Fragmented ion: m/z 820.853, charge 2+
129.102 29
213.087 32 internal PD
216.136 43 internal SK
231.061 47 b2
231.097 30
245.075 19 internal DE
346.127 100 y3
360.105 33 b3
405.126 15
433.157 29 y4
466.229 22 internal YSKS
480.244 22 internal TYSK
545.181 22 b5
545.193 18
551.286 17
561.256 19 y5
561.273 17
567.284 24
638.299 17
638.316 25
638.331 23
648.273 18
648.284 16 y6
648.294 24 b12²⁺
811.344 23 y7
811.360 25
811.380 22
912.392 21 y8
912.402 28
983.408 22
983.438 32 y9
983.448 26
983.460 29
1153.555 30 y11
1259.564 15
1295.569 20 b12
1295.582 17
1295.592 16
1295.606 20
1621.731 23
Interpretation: DDEQGLATYSKSPDD - almost certain
Modified residues: none
Elemental formula: C67H101N17O31
Cleavages seen: 11 of 14
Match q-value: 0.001
Protein's organism: Homo sapiens
Observed mass: 1639.691 Da
Order not fixed by the main ion series: P13-D15

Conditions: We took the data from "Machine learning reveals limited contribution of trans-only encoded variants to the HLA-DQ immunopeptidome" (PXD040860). Material from Homo sapiens was analysed. Recorded for this sample: run type: fraction series; strain: IHW09090; material: HLA-homozygous B lymphoblastoid cells; medium: RPMI with 15% fetal bovine serum and sodium pyruvate; extract: HLA-DQ-bound peptides (SPVL3 antibody affinity eluate); fraction: RP-HPLC fraction 17. These peptides were analyzed without prior protease digestion. The instrument in this experiment was TripleTOF 5600.